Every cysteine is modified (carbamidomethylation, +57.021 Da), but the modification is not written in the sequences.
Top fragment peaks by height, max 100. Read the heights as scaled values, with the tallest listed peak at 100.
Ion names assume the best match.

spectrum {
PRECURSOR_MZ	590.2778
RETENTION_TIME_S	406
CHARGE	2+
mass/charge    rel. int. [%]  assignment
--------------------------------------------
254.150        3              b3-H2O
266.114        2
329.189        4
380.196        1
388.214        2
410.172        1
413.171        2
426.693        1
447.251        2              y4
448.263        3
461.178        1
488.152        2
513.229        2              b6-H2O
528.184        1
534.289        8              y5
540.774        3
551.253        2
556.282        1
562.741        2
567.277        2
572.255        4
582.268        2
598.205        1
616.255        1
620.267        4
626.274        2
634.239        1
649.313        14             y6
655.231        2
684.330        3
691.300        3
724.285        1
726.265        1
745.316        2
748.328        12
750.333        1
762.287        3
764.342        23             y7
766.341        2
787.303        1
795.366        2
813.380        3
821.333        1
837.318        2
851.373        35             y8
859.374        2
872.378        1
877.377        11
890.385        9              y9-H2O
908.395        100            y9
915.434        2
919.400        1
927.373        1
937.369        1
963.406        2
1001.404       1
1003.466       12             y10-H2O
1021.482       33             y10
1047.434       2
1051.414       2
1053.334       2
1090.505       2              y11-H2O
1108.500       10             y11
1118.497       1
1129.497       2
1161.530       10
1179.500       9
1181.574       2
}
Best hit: ASLGSDDSTQAK
Chance of being right: 99%
Molecular formula: C46H78N14O22
Mass error: -0.4 ppm
Intensity explained: 65%
Bond coverage: 8 of 11
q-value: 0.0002
Neutral mass: 1178.541 Da

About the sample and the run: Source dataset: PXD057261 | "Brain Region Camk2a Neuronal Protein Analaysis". Organism: Mus musculus. Conditions of this sample: extract: BONCAT-labelled protein enrichment (DBCO beads). Enzyme: trypsin. Spectra from timsTOF Pro.